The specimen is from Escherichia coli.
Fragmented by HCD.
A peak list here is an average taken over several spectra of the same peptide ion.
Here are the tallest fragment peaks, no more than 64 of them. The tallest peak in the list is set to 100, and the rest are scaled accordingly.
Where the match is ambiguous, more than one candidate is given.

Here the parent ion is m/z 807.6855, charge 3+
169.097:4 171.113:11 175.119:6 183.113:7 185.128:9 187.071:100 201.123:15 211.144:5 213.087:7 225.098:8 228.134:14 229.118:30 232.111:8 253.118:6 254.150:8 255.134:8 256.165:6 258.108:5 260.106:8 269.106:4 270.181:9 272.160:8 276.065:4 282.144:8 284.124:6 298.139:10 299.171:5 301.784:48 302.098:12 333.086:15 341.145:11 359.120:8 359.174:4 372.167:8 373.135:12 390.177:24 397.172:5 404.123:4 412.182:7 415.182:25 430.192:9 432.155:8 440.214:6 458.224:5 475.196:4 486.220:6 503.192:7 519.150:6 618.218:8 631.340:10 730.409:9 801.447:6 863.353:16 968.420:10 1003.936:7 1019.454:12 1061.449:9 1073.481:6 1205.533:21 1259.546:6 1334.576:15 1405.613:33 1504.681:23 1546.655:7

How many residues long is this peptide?
A total of 21 residues.

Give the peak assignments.
253.118 -> y2, 390.177 -> y3, 863.353 -> y7, 1019.454 -> y8, 1205.533 -> y9, 1334.576 -> y10, 1405.613 -> y11, 1504.681 -> y12, 968.420 -> y16 2+, 1003.936 -> y17 2+, 1061.449 -> y18 2+, 187.071 -> b2, 415.182 -> b4, 486.220 -> b5, 372.167 -> y3-H2O, 282.144 -> b3-H2O, 397.172 -> b4-H2O, 272.160 -> a3, 458.224 -> a5, 171.113 -> internal VA, 185.128 -> internal AL, 201.123 -> internal LD-CO, 225.098 -> internal HS, 229.118 -> internal LD, 232.111 -> internal C[Carbamidomethyl]V-CO, 260.106 -> internal C[Carbamidomethyl]V, 269.106 -> internal MH, 270.181 -> internal VVA, 276.065 -> internal DC[Carbamidomethyl], 333.086 -> internal GDC[Carbamidomethyl], 359.120 -> internal DAGD, 359.174 -> internal C[Carbamidomethyl]VV, 404.123 -> internal AGDC[Carbamidomethyl], 432.155 -> internal GDC[Carbamidomethyl]V

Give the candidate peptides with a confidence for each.
1) DALDAGDC[Carbamidomethyl]VVAEWRPMNMHSF (confidence 0.99)

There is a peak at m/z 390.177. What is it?
m/z 390.177 = y3; the last 3 residues (HSF), charge 1+.

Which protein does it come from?
2-oxoglutarate dehydrogenase E1 component (sucA, P0AFG3), residues 511 to 531.

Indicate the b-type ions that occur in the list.
b2, b4 and b5.